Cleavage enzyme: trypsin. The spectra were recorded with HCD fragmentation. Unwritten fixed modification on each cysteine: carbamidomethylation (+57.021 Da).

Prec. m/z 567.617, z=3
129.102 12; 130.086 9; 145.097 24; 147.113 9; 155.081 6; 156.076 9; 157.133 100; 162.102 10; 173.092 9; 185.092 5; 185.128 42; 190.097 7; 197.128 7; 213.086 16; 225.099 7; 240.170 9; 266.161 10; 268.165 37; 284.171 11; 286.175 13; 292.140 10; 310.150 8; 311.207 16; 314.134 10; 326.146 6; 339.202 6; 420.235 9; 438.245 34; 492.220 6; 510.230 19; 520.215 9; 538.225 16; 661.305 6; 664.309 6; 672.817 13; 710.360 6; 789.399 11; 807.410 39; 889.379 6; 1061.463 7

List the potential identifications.
ALTAPDTSHPNGTPGHK [99%]

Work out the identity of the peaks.
147.113 -> y1, 284.171 -> y2, 438.245 -> y4, 710.360 -> y7, 807.410 -> y8, 672.817 -> y13++, 185.128 -> b2, 286.175 -> b3, 129.102 -> y1-H2O, 130.086 -> y1-NH3, 266.161 -> y2-H2O, 420.235 -> y4-H2O, 789.399 -> y8-H2O, 664.309 -> y13-NH3++, 268.165 -> b3-H2O, 339.202 -> b4-H2O, 157.133 -> a2, 145.097 -> int TA-CO, 155.081 -> int PG, 173.092 -> int TA, 185.092 -> int PD-CO, 213.086 -> int PD, 225.099 -> int SH, 292.140 -> int PGH, 314.134 -> int PDT, 326.146 -> int TSH, 538.225 -> int PDTSH

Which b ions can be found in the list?
b2 and b3.